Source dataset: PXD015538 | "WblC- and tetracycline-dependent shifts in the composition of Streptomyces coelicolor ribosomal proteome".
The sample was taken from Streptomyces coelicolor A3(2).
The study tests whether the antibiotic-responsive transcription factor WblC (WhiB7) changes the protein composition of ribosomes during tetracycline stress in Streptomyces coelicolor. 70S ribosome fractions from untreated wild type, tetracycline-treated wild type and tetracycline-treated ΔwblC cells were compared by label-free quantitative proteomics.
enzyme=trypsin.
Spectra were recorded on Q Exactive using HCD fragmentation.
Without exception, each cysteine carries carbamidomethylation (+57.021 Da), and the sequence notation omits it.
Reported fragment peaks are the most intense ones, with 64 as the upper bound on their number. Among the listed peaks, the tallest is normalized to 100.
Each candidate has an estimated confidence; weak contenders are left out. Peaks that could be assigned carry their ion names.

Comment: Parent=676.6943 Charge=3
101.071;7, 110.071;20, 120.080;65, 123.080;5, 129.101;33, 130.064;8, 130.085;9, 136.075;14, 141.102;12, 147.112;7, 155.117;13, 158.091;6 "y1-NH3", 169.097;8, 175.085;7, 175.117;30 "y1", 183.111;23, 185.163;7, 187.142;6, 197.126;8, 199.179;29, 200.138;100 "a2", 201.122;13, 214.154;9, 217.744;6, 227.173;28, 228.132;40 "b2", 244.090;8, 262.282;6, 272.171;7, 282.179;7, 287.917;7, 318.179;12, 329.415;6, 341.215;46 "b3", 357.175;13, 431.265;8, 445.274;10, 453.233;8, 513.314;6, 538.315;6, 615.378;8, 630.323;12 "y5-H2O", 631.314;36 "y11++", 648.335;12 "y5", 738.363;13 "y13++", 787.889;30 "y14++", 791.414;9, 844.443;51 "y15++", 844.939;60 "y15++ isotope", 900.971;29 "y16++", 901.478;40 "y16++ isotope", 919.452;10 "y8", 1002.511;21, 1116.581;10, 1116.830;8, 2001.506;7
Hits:
1. NLLLVVDRADEAAW[+15.9949]LSAR	35%
2. another sequence or form	65%